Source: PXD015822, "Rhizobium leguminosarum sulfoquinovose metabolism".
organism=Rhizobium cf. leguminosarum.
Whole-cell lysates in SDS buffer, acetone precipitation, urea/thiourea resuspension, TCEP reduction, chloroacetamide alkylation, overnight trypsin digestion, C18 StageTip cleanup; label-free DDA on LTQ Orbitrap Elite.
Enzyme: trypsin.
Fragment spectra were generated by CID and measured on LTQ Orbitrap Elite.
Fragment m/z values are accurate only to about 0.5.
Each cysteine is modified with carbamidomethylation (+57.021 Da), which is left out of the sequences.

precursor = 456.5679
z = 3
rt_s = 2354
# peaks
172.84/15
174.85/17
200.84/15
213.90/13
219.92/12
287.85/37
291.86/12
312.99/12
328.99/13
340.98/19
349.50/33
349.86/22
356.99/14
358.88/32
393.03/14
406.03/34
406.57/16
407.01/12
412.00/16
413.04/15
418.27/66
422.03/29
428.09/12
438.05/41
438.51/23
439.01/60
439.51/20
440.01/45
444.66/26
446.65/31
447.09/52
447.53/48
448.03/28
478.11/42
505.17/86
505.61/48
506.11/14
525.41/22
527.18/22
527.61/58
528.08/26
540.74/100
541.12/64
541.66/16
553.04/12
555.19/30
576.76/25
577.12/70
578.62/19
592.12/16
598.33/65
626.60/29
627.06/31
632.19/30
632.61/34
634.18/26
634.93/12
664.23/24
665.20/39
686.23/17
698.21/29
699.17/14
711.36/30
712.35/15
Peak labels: y6+ (698.21); y6++ (349.50); y7++ +L (406.03); y9++ +VV (505.17); y10++ +A (540.74); y11++ +D (598.33); y12++ +G (627.06); y6+ 13C (699.17)
Top hit: DGDAVVLTVDHAR
Probability: 95%
Mods: none; Formula: C57H94N18O21; Precursor error: -1.6 ppm; Matched intensity: 20%; Bond coverage: 6 of 12; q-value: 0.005; Order not shown by the fragments: T8-R13